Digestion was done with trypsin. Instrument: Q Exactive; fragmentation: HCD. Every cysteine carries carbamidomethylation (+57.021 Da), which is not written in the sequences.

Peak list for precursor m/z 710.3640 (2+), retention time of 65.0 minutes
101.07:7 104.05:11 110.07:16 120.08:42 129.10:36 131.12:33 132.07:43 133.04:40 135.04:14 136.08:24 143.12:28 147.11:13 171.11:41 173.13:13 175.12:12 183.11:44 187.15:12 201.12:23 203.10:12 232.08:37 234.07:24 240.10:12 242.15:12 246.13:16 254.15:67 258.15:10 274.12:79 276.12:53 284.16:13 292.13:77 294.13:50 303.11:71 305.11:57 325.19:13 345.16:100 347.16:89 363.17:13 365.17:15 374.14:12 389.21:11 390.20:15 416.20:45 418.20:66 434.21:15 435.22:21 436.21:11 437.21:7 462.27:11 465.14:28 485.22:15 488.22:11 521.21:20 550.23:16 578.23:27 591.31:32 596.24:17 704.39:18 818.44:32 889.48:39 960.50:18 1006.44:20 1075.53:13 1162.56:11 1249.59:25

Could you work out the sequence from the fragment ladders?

The precursor, m/z 710.3640 with charge state 2+, has neutral mass 1418.713 Da.

Starting from water plus a proton (19.018), the y series reads from the C-terminus:
y1 175.12: +156.10 = R
y? 462.27: +287.15 = a gap, perhaps M + R
y? 591.31: +129.04 = E
y? 704.39: +113.08 = L/I
y? 818.44: +114.05 = N
y? 889.48: +71.04 = A
y? 960.50: +71.02 = A
y? 1075.53: +115.03 = D
y? 1162.56: +87.03 = S
y? 1249.59: +87.03 = S
Difference between MH+ and the last y ion: 170.13 = a gap, not read here

With a proton (1.007) as the starting point, the b ladder from the N-terminus reads:
b2 171.11: +170.10 = a gap, perhaps A + V, or G + L/I
b3 258.15: +87.04 = S

Putting the steps together: (170.10 Da)SSDAANLE(287.15 Da)R. This is not a full sequence. L = Leu or Ile.

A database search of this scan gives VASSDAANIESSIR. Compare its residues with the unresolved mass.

- VA: calculated 170.106, observed 170.10
- SSI: calculated 287.148, observed 287.15
The peptide's calculated mass is 1418.700 Da.

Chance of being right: 99%
Peak labels:
143.12	a2
171.11	b2
175.12	y1
258.15	b3
462.27	y4
591.31	y5
704.39	y6
818.44	y7
889.48	y8
960.50	y9
1075.53	y10
1162.56	y11
1249.59	y12